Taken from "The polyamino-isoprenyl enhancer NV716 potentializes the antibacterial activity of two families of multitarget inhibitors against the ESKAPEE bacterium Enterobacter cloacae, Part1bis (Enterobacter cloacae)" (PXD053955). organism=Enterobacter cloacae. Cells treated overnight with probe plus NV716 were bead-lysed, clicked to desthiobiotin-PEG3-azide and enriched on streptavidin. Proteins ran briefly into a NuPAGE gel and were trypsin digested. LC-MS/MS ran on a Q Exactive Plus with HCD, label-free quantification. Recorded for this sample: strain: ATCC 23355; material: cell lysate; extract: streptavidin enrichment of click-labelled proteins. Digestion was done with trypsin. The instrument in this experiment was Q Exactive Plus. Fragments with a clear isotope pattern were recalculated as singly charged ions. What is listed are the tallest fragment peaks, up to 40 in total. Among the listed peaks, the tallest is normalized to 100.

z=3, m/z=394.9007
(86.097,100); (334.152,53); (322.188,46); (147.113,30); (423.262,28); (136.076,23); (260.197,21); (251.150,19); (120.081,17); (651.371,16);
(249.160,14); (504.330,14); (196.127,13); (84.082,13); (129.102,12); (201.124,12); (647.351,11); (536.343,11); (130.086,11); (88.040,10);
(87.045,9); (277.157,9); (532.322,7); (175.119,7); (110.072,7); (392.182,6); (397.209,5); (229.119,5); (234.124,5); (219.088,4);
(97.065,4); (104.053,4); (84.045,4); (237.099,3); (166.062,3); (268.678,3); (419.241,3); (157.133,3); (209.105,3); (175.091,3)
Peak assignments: y(1) +K (147.113), y(2) +L (260.197), y(3) +Y (423.262), y(4) +I (536.343), y(4)++ (268.678), y(5) +D (651.371), b(2) +LH (251.150), b(3) +A (322.188), b(4) +P (419.241), b(5) +L (532.322), b(6) +D (647.351), y(1)-H2O (129.102), y(1)-NH3 (130.086), a(5) (504.330), internal LD-CO (201.124), internal HA (209.105), internal LD (229.119), internal IY-CO (249.160), internal IY (277.157), internal DIY (392.182), internal APLD (397.209), K-NH3 immonium (84.082), L/I immonium (86.097), D immonium (88.040), H immonium (110.072), Y immonium (136.076)
Suggested sequence: LHAPLDIYLK, 99%
PTMs: none | Formula: C57H91N13O14 | Calculated monoisotopic mass: 1181.6808 Da | Bond coverage: 8 of 9 | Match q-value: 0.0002 | Residues whose order the peaks leave open: L1-H2